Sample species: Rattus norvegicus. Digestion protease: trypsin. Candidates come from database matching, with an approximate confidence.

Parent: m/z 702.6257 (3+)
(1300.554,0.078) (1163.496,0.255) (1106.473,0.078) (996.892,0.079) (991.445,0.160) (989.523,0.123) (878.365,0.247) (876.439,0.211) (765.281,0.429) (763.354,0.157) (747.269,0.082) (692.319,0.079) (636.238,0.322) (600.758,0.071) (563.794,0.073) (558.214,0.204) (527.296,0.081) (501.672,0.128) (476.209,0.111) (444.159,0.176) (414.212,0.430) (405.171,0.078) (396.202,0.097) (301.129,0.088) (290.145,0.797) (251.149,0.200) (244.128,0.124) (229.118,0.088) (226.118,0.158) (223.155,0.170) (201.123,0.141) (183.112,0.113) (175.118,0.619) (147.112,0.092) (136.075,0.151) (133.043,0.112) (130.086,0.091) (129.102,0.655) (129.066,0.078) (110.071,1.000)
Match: IN(+0.98)KEC(+57.02)C(+57.02)HGDLLEC(+57.02)ADDR (99%)
Elemental formula: C82H132N26O33S3
Calculated mass: 2104.8612 Da
Share of listed intensity explained: 59%
Bonds covered: 13 of 16
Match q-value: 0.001
Precursor neutral mass: 2104.855 Da
Order not shown by the fragments: K3-C6
Peak annotations:
110.071,immonium H
133.043,immonium C(cam)
175.118,y1
201.123,a2
229.118,b2
244.128,int N(+0.98)K
290.145,y2
405.171,y3
476.209,y4
558.214,b9^2
636.238,y5
747.269,y6-H2O
765.281,y6
878.365,y7
991.445,y8
996.892,y16^2
1106.473,y9
1163.496,y10
1300.554,y11